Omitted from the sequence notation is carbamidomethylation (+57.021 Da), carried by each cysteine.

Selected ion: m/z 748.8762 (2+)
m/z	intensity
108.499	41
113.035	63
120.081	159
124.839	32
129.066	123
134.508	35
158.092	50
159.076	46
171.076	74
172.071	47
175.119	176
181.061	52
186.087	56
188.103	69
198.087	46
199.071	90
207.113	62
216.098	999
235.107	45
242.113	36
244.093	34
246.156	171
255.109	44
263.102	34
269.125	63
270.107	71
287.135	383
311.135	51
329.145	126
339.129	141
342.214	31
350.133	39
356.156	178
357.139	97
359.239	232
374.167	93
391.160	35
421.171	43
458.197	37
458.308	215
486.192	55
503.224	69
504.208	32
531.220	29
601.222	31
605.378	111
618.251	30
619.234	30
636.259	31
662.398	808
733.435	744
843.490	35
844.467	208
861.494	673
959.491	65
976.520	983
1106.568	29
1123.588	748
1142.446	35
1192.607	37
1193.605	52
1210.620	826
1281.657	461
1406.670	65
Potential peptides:
* TNASFDQAGFVLAR 99%
Elemental formula: C66H101N19O21
Calculated mass: 1495.7419 Da
Share of listed intensity explained: 90%
Bond coverage: 12 of 13
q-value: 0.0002
Source protein: Uncharacterized protein (PBR_0146, D8DXW1)
Location: 104-117
Taxon: Segatella baroniae
Order not fixed by the main ion series: T1-N2
Peak annotations:
120.081	F immonium
129.066	internal AG
158.092	y1-NH3
159.076	internal AS
175.119	y1
186.087	internal NA
188.103	a2
198.087	b2-H2O
199.071	b2-NH3
207.113	internal SF-CO
216.098	b2
235.107	internal SF
244.093	internal DQ
246.156	y2
263.102	internal FD
269.125	b3-H2O
270.107	b3-NH3
287.135	b3
342.214	y3-NH3
350.133	internal SFD
356.156	b4-H2O
357.139	b4-NH3
359.239	y3
374.167	b4
391.160	internal FDQ
421.171	internal ASFD
458.308	y4
503.224	b5-H2O
504.208	b5-NH3
605.378	y5
618.251	b6-H2O
619.234	b6-NH3
636.259	b6
662.398	y6
733.435	y7
844.467	y8-NH3
861.494	y8
959.491	y9-NH3
976.520	y9
1106.568	y10-NH3
1123.588	y10
1192.607	y11-H2O
1193.605	y11-H2O iso1
1210.620	y11
1281.657	y12

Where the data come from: Sample source (organism): Segatella baroniae B14. Sample conditions: strain: B14; material: cells; medium: M2-B. Proteins were subjected to digestion with trypsin. Instrument and fragmentation method: Q Exactive HF, HCD.